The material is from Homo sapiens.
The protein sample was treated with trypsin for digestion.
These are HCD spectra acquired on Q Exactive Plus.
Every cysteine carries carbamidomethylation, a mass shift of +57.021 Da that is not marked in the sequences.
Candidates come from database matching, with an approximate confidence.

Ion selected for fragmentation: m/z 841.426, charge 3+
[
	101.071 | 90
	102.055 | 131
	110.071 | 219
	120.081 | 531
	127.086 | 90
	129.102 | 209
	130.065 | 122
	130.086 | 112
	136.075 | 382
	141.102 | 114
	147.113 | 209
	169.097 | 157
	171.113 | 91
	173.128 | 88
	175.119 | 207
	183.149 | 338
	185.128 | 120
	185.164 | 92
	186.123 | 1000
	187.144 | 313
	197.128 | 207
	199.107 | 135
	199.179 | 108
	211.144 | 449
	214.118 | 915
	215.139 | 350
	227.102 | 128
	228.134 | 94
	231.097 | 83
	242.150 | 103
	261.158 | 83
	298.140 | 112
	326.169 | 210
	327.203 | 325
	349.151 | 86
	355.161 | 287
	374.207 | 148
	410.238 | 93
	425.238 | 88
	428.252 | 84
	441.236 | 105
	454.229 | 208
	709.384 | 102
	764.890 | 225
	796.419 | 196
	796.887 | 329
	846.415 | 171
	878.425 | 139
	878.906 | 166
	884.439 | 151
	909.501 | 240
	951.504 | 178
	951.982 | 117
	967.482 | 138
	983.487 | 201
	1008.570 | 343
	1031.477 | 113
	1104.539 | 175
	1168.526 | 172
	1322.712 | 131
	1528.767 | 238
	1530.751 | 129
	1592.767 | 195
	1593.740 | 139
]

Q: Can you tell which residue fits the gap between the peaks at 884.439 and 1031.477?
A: Observed difference: 147.038. Matching residue: methionine (M) with oxidation. Residue mass: 147.035.

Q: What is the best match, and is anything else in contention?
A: NVITEPIYPEVVHM[Oxidation]FAVNMFR (very likely)

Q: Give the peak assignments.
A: 186.123 = a2; 214.118 = b2; 120.081 = imm(F); 136.075 = imm(Y); 796.887 = y13²⁺; 327.203 = b3; 1528.767 = y13-CH4SO; 764.890 = y13-CH4SO²⁺; 110.071 = imm(H); 326.169 = internal PEV; 175.119 = y1; 983.487 = y16²⁺; 1592.767 = y13; 1104.539 = y9-CH4SO; 1168.526 = y9; 846.415 = y14-CH4SO²⁺; 884.439 = y7; 374.207 = internal PIY; 878.425 = y14²⁺; 967.482 = y8-CH4SO; 102.055 = imm(E); 1031.477 = y8; 441.236 = internal ITEP; 410.238 = b4-H2O; 425.238 = internal PEVV; 428.252 = b4

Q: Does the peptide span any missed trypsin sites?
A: There are none.

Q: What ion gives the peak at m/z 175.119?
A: The signal at m/z 175.119 is annotated y1: the last residue (R), charge 1+.

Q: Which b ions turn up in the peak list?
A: b2, b3 and b4.